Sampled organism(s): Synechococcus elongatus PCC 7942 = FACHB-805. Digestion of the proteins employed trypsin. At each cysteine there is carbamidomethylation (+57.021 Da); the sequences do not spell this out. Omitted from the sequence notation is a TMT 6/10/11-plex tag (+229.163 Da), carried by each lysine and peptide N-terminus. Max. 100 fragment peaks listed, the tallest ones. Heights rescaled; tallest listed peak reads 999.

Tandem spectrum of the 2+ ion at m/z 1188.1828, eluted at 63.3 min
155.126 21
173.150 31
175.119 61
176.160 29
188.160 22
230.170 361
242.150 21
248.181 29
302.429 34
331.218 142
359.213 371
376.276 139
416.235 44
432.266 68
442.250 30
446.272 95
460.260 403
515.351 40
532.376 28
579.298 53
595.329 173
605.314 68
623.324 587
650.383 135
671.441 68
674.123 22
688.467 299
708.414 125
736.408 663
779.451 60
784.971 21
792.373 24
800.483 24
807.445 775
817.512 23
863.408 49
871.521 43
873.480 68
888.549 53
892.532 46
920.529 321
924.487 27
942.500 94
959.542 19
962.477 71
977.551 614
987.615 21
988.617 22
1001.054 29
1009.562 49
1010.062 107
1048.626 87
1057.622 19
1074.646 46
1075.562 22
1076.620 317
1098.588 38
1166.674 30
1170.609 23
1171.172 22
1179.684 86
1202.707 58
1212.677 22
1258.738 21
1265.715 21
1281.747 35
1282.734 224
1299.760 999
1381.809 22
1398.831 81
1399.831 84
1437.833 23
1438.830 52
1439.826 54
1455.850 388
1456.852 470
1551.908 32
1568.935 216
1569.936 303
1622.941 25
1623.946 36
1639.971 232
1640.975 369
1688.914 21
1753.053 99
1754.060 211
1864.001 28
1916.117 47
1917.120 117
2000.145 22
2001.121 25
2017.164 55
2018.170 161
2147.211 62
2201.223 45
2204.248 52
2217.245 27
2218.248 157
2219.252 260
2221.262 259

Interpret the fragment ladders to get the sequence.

With m/z 1188.1828 and charge 2+, the precursor has a neutral mass of 2374.351 Da.

y series, C-terminal residue first, counted from water plus a proton (19.018):
y1 376.276: +357.258 = K(+229.16)
y2 532.376: +156.100 = R
y? 688.467: +156.091 = a gap that may be R, or G + V (this step gives no order)
y? 817.512: +129.045 = E
y? 888.549: +71.037 = A
y? 987.615: +99.066 = V
y? 1074.646: +87.031 = S
y? 1202.707: +128.061 = a gap that may be Q, or A + G (this step gives no order)
y? 1299.760: +97.053 = P
y? 1398.831: +99.071 = V
y? 1455.850: +57.019 = G
y? 1568.935: +113.085 = L/I
y? 1639.971: +71.036 = A
y? 1753.053: +113.082 = L/I
y? 1916.117: +163.064 = Y
y? 2017.164: +101.047 = T
MH+ - last y ion: 358.19 = E with the terminal +229.16

With a proton (1.007) as the starting point, the b ladder from the N-terminus reads:
b1 359.213: +358.206 = E with the terminal +229.16
b2 460.260: +101.047 = T
b3 623.324: +163.064 = Y
b4 736.408: +113.084 = L/I
b5 807.445: +71.037 = A
b6 920.529: +113.084 = L/I
b7 977.551: +57.022 = G
b8 1076.620: +99.069 = V

What the steps support is ETYLALGVP<128.061>SVAE<156.091>RK; they leave the rest open. Leu and Ile weigh the same, so both are written L.

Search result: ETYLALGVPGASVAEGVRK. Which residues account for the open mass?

- GA: calculated 128.059, observed 128.061
- GV: calculated 156.090, observed 156.091
Calculated mass 2374.363 Da; observed 2374.351 Da.

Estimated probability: 99%
Peak identities:
cleaved tag 230.170
int ALG 242.150
a1 331.218
b1 359.213
y1 376.276
a2 432.266
b2-18 442.250
b2 460.260
y2-17 515.351
y2 532.376
a3 595.329
b3-18 605.314
b3 623.324
y11^2 650.383
y4-17 671.441
y4 688.467
a4 708.414
b4 736.408
a5 779.451
y14^2 784.971
y5-17 800.483
b5 807.445
y5 817.512
y6-17 871.521
y6 888.549
a6 892.532
b6 920.529
b7-18 959.542
b7 977.551
y7 987.615
y7+i 988.617
a8 1048.626
y8-17 1057.622
y8 1074.646
b8 1076.620
p-17^2 1179.684
y10 1202.707
b10-18 1212.677
y11-18 1281.747
y11-17 1282.734
y11 1299.760
y12-17 1381.809
y12 1398.831
y12+i 1399.831
y13-18 1437.833
y13-17 1438.830
y13-17+i 1439.826
y13 1455.850
y13+i 1456.852
y14-17 1551.908
y14 1568.935
y14+i 1569.936
y15-17 1622.941
y15-17+i 1623.946
y15 1639.971
y15+i 1640.975
y16 1753.053
y17 1916.117
y18-17 2000.145
y18 2017.164